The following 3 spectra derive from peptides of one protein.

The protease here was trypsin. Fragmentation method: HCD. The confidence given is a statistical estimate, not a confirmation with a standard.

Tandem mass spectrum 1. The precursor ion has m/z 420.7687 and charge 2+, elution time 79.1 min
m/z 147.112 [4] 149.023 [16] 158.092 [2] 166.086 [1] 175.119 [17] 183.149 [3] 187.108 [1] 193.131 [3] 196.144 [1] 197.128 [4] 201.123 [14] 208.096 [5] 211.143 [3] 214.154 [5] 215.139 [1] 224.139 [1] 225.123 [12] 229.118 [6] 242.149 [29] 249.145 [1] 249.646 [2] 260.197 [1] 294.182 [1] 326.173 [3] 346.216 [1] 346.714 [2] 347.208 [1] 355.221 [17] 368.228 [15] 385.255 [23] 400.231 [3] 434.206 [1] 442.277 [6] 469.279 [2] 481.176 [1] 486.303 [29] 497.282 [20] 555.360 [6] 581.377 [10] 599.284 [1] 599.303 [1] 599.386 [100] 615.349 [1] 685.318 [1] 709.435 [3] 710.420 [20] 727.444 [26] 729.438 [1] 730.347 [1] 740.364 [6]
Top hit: IQLTPLR (firm, 99%)
Ion assignments:
599.39 → y(5)
486.30 → y(4)
242.15 → b(2)
727.44 → y(6)
385.26 → y(3)
710.42 → y(6)-NH3
355.22 → y(6)-H2O++
175.12 → y(1)
368.23 → y(3)-NH3
225.12 → b(2)-NH3
581.38 → y(5)-H2O
214.15 → a(2)
197.13 → int. LT-H2O
211.14 → int. PL
709.44 → y(6)-H2O
183.15 → int. PL-CO
469.28 → y(4)-NH3
158.09 → y(1)-NH3
215.14 → int. LT
224.14 → b(2)-H2O

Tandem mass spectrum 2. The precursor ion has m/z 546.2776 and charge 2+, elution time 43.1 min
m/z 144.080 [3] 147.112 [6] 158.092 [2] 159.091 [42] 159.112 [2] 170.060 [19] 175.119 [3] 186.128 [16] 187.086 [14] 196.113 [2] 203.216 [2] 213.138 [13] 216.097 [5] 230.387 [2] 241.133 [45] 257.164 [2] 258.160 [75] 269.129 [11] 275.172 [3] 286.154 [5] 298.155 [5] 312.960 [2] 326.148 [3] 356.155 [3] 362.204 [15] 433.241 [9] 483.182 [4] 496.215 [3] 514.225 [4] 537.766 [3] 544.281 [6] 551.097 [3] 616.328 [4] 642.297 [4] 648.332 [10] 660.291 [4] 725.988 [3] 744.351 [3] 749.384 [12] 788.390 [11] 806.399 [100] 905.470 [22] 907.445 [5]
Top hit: WVGTSQASQK (firm, 99%)
Ion assignments:
806.40 → y(8)
258.16 → a(2)
159.09 → immonium W
905.47 → y(9)
362.20 → y(3)
749.38 → y(7)
788.39 → y(8)-H2O
648.33 → y(6)
433.24 → y(4)
147.11 → y(1)
216.10 → int. SQ
286.15 → b(2)
275.17 → y(2)
537.77 → prec-NH3++

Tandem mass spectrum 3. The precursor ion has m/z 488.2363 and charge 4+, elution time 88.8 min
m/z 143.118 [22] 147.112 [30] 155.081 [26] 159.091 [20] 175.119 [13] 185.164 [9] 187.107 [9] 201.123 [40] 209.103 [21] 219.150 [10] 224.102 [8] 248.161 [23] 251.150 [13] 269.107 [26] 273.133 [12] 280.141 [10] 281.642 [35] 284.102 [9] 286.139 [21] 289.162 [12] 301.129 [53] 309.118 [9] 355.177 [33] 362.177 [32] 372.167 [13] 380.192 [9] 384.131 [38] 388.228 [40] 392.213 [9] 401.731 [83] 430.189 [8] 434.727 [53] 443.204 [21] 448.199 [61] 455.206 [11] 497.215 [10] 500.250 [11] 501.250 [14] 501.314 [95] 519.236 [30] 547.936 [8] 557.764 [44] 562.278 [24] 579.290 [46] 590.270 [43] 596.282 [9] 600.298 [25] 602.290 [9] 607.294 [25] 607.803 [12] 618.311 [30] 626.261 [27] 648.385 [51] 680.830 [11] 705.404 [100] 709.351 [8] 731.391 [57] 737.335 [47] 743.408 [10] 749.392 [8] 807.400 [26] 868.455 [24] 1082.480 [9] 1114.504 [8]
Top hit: FYHAAFVDMHLEPGSTK (firm, 99%)
Ion assignments:
448.20 → b(3)
731.39 → y(7)
434.73 → y(8)++
737.34 → b(6)
557.76 → y(10)++
590.27 → b(5)
384.13 → int. DMH
519.24 → b(4)
147.11 → y(1)
618.31 → y(6)
607.29 → y(11)++
600.30 → y(6)-H2O
868.46 → y(8)
562.28 → a(5)
248.16 → y(2)
443.20 → int. YHAA
372.17 → int. YHA
500.25 → y(9)++
680.83 → y(12)++
497.22 → int. DMHL
280.14 → int. HAA
380.19 → int. HLE
392.21 → y(4)
1082.48 → b(9)
430.19 → b(3)-H2O
1114.50 → y(10)

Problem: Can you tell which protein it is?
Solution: Transcriptional regulator (B9G79_04790, A0A1Z3N623, Bdellovibrio bacteriovorus).

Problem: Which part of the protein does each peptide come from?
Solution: FYHAAFVDMHLEPGSTK (46-62), WVGTSQASQK (141-150), IQLTPLR (305-311).

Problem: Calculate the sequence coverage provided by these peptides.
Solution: Coverage: 34 of 452 residues, 8%.